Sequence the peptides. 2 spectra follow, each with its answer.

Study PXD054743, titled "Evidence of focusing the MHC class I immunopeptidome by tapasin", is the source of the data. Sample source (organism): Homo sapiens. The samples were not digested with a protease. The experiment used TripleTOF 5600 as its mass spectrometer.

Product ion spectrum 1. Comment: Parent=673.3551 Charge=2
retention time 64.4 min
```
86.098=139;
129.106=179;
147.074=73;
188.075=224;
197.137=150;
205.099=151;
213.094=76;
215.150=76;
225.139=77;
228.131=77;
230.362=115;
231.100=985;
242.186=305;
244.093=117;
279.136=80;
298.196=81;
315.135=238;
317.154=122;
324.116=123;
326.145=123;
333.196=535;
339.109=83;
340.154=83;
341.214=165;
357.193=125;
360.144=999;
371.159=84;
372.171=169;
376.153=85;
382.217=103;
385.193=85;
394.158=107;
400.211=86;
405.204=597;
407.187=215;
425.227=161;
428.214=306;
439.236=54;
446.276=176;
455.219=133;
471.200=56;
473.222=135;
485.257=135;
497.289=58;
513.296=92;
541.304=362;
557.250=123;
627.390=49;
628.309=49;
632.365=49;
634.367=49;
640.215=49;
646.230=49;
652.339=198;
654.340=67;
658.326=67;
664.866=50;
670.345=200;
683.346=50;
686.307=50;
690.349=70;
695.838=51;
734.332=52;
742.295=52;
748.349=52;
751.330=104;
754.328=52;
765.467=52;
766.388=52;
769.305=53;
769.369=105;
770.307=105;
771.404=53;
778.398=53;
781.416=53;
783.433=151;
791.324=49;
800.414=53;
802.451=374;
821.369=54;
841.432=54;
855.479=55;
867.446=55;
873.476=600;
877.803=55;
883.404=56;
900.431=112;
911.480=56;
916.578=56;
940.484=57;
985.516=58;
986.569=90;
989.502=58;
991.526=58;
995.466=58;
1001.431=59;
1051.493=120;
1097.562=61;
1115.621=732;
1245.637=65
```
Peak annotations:
205.099 → y1
333.196 → y2
446.276 → y3
802.451 → y6
873.476 → y7
986.569 → y8
1115.621 → y9
231.100 → b2
360.144 → b3
473.222 → b4
900.431 → b8
855.479 → y7-18
213.094 → b2-18
455.219 → b4-18
770.307 → b7-17
883.404 → b8-17
242.186 → int(LK)
244.093 → int(EN)
315.135 → int(AEN)
428.214 → int(LAEN)
86.098 → Imm-L/I
Possible sequences:
  TEELAENILKW [0.99]
Calculated monoisotopic mass: 1344.6925 Da | Explained intensity: 46% | Cleavages seen: 7 of 10 | Organism: Homo sapiens

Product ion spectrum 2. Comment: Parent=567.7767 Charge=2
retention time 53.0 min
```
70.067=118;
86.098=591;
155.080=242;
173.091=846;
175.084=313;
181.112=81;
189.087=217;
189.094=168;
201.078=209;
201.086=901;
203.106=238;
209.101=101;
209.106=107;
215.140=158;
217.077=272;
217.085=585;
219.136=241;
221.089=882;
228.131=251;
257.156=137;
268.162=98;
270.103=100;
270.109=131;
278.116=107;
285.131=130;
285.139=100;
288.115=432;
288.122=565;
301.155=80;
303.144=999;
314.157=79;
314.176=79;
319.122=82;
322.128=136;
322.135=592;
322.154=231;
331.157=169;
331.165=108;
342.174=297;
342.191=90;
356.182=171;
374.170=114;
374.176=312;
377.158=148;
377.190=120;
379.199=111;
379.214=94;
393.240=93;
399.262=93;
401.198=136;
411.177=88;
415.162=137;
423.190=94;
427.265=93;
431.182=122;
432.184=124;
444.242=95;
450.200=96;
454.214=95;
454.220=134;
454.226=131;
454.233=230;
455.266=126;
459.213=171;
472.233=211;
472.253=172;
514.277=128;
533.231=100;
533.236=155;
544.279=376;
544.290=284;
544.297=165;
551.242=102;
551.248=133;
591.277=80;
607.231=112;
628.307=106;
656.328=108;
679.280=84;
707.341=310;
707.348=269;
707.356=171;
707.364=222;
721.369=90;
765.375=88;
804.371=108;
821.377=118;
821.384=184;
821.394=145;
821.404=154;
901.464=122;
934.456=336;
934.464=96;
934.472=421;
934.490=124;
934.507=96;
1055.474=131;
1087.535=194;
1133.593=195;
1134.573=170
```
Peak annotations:
303.144 → y2
374.176 → y3
544.290 → y5
707.348 → y6
821.394 → y7
934.472 → y8
201.086 → b2
314.176 → b3
591.277 → b5
285.131 → y2-18
804.371 → y7-17
411.177 → b4-17
173.091 → a2
86.098 → Imm-L/I
Possible sequences:
  AELNYGLAHF [0.90]
Calculated monoisotopic mass: 1133.5506 Da | Explained intensity: 26% | Cleavages seen: 6 of 9 | Organism: Homo sapiens